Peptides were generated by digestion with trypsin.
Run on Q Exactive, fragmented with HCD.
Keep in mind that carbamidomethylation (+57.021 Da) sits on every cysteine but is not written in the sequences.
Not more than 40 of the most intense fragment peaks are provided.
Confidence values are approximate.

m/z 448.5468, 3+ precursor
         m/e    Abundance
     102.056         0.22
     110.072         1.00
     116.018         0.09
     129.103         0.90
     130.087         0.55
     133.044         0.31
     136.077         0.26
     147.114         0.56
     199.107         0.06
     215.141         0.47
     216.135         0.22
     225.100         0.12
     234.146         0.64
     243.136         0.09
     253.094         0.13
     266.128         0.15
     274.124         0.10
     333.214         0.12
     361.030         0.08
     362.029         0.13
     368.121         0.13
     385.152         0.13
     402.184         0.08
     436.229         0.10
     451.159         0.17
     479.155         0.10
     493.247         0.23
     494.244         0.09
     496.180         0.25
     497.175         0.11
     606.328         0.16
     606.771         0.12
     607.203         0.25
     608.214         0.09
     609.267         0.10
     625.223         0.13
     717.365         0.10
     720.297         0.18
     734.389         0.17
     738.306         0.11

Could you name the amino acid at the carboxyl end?
K, that is, lysine.

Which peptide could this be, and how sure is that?
LEDDHQLCVSK
P(correct): 0.99

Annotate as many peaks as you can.
102.056 [Imm-E]; 110.072 [Imm-H]; 129.103 [y1-H2O]; 130.087 [y1-NH3]; 133.044 [Imm-C(cam)]; 147.114 [y1]; 215.141 [a2]; 216.135 [y2-H2O]; 225.100 [internal DH-CO]; 234.146 [y2]; 243.136 [b2]; 253.094 [internal DH]; 266.128 [internal HQ]; 274.124 [internal LC]; 333.214 [y3]; 368.121 [internal DDH]; 402.184 [internal QLC]; 436.229 [y7++]; 493.247 [y4]; 496.180 [internal DDHQ]; 606.328 [y5]; 606.771 [y10-H2O++]; 717.365 [y6-NH3]; 720.297 [b6-H2O]; 734.389 [y6]; 738.306 [b6]